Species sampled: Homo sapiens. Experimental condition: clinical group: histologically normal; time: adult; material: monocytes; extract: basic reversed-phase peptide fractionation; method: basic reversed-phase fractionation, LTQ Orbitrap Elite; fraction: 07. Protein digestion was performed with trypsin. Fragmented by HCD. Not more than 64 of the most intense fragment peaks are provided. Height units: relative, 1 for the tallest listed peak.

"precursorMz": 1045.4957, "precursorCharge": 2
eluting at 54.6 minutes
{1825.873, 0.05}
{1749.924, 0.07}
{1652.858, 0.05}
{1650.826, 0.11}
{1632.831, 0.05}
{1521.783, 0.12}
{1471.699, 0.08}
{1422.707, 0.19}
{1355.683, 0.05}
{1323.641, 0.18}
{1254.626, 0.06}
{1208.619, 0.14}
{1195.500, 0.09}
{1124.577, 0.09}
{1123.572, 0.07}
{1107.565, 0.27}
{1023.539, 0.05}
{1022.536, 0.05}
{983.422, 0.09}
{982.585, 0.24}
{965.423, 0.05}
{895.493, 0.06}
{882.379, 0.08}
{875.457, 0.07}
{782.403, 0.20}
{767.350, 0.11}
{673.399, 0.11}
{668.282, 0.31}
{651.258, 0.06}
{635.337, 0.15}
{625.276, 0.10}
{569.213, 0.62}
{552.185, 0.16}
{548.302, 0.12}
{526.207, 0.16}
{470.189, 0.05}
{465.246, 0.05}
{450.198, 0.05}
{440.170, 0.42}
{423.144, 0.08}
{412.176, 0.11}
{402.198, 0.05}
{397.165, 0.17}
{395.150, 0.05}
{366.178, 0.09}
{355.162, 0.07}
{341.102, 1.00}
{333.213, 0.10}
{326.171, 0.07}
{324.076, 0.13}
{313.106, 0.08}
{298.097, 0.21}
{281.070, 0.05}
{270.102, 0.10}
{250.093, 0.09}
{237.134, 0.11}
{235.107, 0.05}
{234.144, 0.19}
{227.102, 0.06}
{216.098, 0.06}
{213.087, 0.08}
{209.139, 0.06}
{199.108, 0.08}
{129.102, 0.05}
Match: (+43.01)-C(+57.02)HVEVVDTPDIFSSQVSK, 0.99
PTMs: carbamylation on the N-terminus and carbamidomethylation on C1
Formula: C89H140N24O32S
Precursor mass error: -0.8 ppm
Protein: GTPase IMAP family member 1 (GIMAP1, Q8WWP7)
Location: 76-93
Marked peaks: 129.10 -> y1-H2O; 199.11 -> internal-TP; 209.14 -> internal-HV-CO; 213.09 -> internal-PD; 216.10 -> internal-SQ; 234.14 -> y2; 235.11 -> internal-FS; 237.13 -> internal-HV; 313.11 -> a2; 326.17 -> internal-PDI; 333.21 -> y3; 341.10 -> b2; 366.18 -> internal-HVE; 402.20 -> internal-SSQV; 412.18 -> a3; 440.17 -> b3; 450.20 -> internal-FSSQ; 465.25 -> internal-HVEV; 548.30 -> y5; 569.21 -> b4; 635.34 -> y6; 668.28 -> b5; 767.35 -> b6; 782.40 -> y7; 875.46 -> y16++; 882.38 -> b7; 895.49 -> y8; 965.42 -> b8-H2O; 983.42 -> b8; 1107.57 -> y10; 1195.50 -> b10; 1208.62 -> y11; 1323.64 -> y12; 1422.71 -> y13; 1521.78 -> y14; 1632.83 -> y15-H2O; 1650.83 -> y15